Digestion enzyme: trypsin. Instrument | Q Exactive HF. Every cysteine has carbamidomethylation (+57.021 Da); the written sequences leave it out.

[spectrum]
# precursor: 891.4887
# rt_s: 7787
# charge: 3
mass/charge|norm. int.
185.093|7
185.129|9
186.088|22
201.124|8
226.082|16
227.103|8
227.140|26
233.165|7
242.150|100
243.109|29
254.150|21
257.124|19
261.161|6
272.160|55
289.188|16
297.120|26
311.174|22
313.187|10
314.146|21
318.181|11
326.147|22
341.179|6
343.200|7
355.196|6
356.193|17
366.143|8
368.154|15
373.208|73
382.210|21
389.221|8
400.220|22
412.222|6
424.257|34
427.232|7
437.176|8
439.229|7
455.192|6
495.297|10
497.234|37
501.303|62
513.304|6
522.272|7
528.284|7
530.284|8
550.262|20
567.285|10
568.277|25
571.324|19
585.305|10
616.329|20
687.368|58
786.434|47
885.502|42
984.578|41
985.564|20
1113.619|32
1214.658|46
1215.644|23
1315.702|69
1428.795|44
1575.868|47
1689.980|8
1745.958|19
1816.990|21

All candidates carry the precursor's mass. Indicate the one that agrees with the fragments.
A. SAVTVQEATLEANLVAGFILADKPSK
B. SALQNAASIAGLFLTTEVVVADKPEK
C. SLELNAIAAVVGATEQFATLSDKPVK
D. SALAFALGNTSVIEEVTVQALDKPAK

Best fit: B
b and y ions matched in the spectrum: 0 for A, 17 for B, 1 for C and 2 for D.

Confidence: near certain, 99%
Fragment assignments:
- y3+, 373.208
- y4+, 501.303
- y5+, 616.329
- y6+, 687.368
- y7+, 786.434
- y8+, 885.502
- y9+, 984.578
- y10+, 1113.619
- y11+, 1214.658
- y12+, 1315.702
- y13+, 1428.795
- y14+, 1575.868
- y16+, 1745.958
- y17+, 1816.990
- b3+, 272.160
- b4+, 400.220
- b6+, 585.305
- y3-H2O+, 355.196
- y4-H2O++, 242.150
- b3-H2O+, 254.150
- b4-H2O+, 382.210
- b5-NH3+, 497.234
- b6-H2O+, 567.285
- b6-NH3+, 568.277
- int AL, 185.129
- int NA, 186.088
- int SI, 201.124
- int PE, 227.103
- int LF-CO, 233.165
- int QN, 243.109
- int NAA, 257.124
- int LF, 261.161
- int ALQ, 313.187
- int QNA, 314.146
- int GLF, 318.181
- int AASI, 343.200
- int LQN, 356.193
- int AGLF, 389.221
- int ADKP, 412.222
- int ALQN, 427.232